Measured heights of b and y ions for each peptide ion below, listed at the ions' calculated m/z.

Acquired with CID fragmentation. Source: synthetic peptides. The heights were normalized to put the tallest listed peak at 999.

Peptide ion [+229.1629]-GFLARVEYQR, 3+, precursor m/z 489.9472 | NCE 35
175.119 160 y1
287.192 30 b1
303.178 30 y2
347.680 20 y5 2+
387.745 320 b5 2+
425.730 30 y6 2+
434.260 170 b2
437.279 80 b6 2+
461.249 60 y7 2+
466.241 390 y3
501.800 440 b7 2+
517.791 20 y8 2+
547.344 310 b3
583.332 380 b8 2+
591.325 40 y9 2+
595.283 280 y4
618.381 170 b4
647.361 999 b9 2+
694.352 280 y5
774.482 10 b5

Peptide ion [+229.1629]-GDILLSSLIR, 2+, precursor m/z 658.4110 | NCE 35
287.192 60 b1
288.203 80 y2
344.721 30 y6 2+
401.287 130 y3
402.219 979 b2
457.805 60 y8 2+
488.319 130 y4
515.303 290 b3
575.351 270 y5
628.387 969 b4
688.435 280 y6
741.471 430 b5
801.519 350 y7
828.503 220 b6
914.603 999 y8
915.535 649 b7
1028.619 280 b8
1029.630 220 y9
1141.703 280 b9

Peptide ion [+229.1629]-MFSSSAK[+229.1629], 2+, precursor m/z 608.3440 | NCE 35
361.211 629 b1
376.276 320 y1
447.313 220 y2
508.279 390 b2
534.345 260 y3
595.311 350 b3
621.377 330 y4
682.343 160 b4
708.409 649 y5
769.375 180 b5
840.412 130 b6
855.477 999 y6

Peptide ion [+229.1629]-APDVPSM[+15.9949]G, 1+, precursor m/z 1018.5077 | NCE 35
301.207 60 b1
407.159 190 y4
506.228 40 y5
513.287 949 b3
612.355 999 b4
709.408 20 b5
718.308 410 y7
796.440 40 b6
943.476 100 b7